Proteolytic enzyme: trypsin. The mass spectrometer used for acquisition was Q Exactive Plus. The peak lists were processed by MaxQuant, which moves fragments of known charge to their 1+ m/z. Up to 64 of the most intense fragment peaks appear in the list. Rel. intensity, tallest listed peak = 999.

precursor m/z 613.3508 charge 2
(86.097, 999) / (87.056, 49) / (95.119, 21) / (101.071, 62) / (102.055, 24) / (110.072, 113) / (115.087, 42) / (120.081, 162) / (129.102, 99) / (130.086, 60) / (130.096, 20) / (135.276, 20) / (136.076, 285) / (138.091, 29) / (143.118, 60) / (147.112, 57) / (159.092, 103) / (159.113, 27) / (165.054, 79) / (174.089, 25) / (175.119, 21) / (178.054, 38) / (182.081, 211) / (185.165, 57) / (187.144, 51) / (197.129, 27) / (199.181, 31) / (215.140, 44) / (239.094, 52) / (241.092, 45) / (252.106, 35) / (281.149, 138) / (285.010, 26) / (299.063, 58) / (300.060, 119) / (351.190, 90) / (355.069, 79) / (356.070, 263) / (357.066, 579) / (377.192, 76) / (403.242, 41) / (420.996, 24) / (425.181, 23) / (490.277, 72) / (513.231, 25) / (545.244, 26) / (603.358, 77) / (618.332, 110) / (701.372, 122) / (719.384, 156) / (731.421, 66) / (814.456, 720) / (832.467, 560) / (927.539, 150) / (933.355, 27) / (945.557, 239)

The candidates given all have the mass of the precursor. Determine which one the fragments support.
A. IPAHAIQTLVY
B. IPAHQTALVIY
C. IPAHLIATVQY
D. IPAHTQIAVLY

Option A, IPAHAIQTLVY. The number of matched b and y ions is 7 for A, 3 for B, 1 for C and 2 for D.

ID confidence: 99%
Ions assigned: 86.097 = immonium L/I | 814.456 = b8-H2O | 832.467 = b8 | 136.076 = immonium Y | 945.557 = b9 | 182.081 = y1 | 927.539 = b9-H2O | 281.149 = y2 | 110.072 = immonium H | 618.332 = int. PAHAIQ | 603.358 = b6 | 377.192 = int. PAHA | 490.277 = b5 | 731.421 = b7 | 101.071 = immonium Q | 187.144 = int. TL-CO | 215.140 = int. TL | 197.129 = int. TL-H2O